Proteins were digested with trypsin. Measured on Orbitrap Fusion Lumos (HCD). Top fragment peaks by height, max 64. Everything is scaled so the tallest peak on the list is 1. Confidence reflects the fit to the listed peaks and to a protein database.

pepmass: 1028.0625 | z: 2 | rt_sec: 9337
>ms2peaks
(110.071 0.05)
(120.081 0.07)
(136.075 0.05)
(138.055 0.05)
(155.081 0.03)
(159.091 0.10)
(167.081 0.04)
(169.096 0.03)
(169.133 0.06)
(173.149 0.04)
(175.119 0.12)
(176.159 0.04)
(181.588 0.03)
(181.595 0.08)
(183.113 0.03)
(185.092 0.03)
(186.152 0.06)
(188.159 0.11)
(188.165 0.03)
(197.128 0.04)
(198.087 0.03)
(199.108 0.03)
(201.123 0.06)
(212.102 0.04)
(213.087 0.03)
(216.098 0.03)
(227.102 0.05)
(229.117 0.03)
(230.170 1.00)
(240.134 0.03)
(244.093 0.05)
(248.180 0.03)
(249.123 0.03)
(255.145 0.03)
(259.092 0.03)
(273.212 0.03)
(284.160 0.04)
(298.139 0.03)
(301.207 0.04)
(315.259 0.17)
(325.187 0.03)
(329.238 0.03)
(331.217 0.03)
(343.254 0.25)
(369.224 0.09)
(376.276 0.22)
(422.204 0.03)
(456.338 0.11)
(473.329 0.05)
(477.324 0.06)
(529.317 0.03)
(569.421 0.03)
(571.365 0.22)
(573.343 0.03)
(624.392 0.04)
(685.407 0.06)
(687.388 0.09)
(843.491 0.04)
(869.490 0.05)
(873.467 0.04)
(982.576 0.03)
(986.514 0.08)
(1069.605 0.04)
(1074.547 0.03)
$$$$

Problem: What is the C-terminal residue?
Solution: The residue is lysine (K).

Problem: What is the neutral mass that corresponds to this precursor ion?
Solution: Applying (m/z − 1.00728) × 2 yields 2054.110 Da.

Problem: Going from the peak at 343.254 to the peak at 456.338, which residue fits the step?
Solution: A difference of 113.084 is observed; it matches leucine or isoleucine (L/I), residue mass 113.084.

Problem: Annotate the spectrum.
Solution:
376.28: y1
477.32: y2
624.39: y3
869.49: y6
982.58: y7
1069.61: y8
343.25: b1
456.34: b2
571.37: b3
685.41: b4
986.51: b6
315.26: a1
120.08: F immonium
159.09: W immonium
230.17: intact tag

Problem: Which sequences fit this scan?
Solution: [TMT6plex]-LLDNWDSLGSTFTK[TMT6plex] (very strong)

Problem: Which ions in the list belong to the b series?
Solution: b1, b2, b3, b4 and b6.

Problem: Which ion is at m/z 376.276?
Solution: m/z 376.276, ion y1, the last residue (K), charge 1+.

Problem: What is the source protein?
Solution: Apolipoprotein A-I (APOA1, P18648), residues 69 to 82; number of other genes with the same peptide: 3.